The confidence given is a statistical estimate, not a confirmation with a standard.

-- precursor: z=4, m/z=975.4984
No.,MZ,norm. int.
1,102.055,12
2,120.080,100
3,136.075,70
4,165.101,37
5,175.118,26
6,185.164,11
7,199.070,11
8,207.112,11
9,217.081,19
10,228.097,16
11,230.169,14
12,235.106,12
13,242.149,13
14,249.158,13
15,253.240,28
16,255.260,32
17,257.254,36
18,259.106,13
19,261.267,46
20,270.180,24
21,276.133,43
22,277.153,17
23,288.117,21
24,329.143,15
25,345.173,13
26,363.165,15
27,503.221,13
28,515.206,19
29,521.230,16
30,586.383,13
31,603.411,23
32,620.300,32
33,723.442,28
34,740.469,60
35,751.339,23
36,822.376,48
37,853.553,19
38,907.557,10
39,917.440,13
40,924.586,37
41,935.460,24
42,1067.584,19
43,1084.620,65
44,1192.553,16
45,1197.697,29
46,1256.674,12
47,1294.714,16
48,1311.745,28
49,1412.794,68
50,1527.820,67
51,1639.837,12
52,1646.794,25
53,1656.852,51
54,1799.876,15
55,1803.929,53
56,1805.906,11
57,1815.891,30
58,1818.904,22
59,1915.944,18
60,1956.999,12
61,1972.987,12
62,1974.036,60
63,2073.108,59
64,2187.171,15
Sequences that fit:
#1 FQSSAVMALQEASEAYLVGLFEDTNLC[Carbamidomethyl]AIHAK[TMT6plex]R: 0.99
Chemical formula: C169[13C]4H273N44[15N]O53S2; Monoisotopic mass: 3897.9596 Da; Mass error: +1.2 ppm; Intensity explained: 77%; Backbone bonds with an ion: 22 of 32; Observed mass: 3897.964 Da
Matched peaks:
102.055 immonium E
120.080 immonium F
136.075 immonium Y
175.118 y1
199.070 internal-SE-H2O
207.112 internal-AY-CO
217.081 internal-SE
230.169 intact tag
235.106 internal-AY
242.149 internal-LQ
249.158 internal-YL-CO
259.106 b2-NH3
270.180 internal-LVG
276.133 b2
277.153 internal-YL
288.117 internal-EAS
329.143 internal-QEA
345.173 internal-SSAV
363.165 b3
503.221 b5-H2O
521.230 b5
586.383 y3-NH3
603.411 y3
620.300 b6
723.442 y4-NH3
740.469 y4
751.339 b7
822.376 b8
853.553 y5
907.557 y6-NH3
924.586 y6
935.460 b9
1067.584 y7-NH3
1084.620 y7
1192.553 b11
1197.697 y8
1294.714 y9-NH3
1311.745 y9
1412.794 y10
1527.820 y11
1639.837 y12-NH3
1656.852 y12
1803.929 y13
1956.999 y15-NH3
1974.036 y15
2073.108 y16

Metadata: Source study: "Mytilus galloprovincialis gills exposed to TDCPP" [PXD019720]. Sample source (organism): Mytilus galloprovincialis. The sample: run type: fraction series; material: gills; mixed conditions: control, solvent control (acetone) and TDCPP 10 µg/L at 7 and 28 days; extract: high pH reversed-phase peptide fraction; fraction: fraction 8. Digestion was done with trypsin. The mass spectrometer used for acquisition was LTQ Orbitrap Elite.